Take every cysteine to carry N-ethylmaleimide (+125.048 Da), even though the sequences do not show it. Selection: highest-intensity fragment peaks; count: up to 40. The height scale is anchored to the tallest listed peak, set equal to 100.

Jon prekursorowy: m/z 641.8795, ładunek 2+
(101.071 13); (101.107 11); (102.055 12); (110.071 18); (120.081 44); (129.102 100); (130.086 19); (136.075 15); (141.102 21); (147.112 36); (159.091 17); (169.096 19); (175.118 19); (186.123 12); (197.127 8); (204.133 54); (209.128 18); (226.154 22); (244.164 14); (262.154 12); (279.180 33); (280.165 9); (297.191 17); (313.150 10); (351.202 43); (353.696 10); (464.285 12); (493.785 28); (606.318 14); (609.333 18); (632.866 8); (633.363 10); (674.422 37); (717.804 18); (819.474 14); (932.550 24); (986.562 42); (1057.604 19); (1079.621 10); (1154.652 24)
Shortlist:
1) KPAPSQPLLFGK, 0.99
PTMs: none
Calculated mass: 1281.7445 Da
Mass error: -0.0 ppm
Backbone bonds with an ion: 9 of 11
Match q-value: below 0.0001
Order taken from the database: P4-Q6
Peak annotations:
  147.112 y1 +K
  204.133 y2 +G
  351.202 y3 +F
  464.285 y4 +L
  674.422 y6 +PL
  986.562 y9 +PSQ
  493.785 y9^2
  1057.604 y10 +A
  1154.652 y11 +P
  226.154 b2 +KP
  297.191 b3 +A
  609.333 b6 +PSQ
  353.696 b7^2 +P
  819.474 b8 +L
  932.550 b9 +L
  1079.621 b10 +F
  129.102 y1-H2O
  130.086 y1-NH3
  186.123 y2-H2O
  209.128 b2-NH3
  279.180 b3-H2O
  280.165 b3-NH3
  101.107 a1
  632.866 p-H2O^2
  633.363 p-NH3^2
  141.102 int PA-CO
  169.096 int PA
  313.150 int PSQ
  101.071 immonium Q
  120.081 immonium F

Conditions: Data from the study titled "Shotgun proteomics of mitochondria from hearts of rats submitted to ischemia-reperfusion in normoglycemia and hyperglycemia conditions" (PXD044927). This one is from Rattus norvegicus. Sample details: material: cardiac mitochondria; treatment: ex vivo ischemia-reperfusion; medium: hyperglycemic Krebs-Henseleit buffer. Peptides were generated by digestion with trypsin. Acquisition instrument: Q Exactive HF.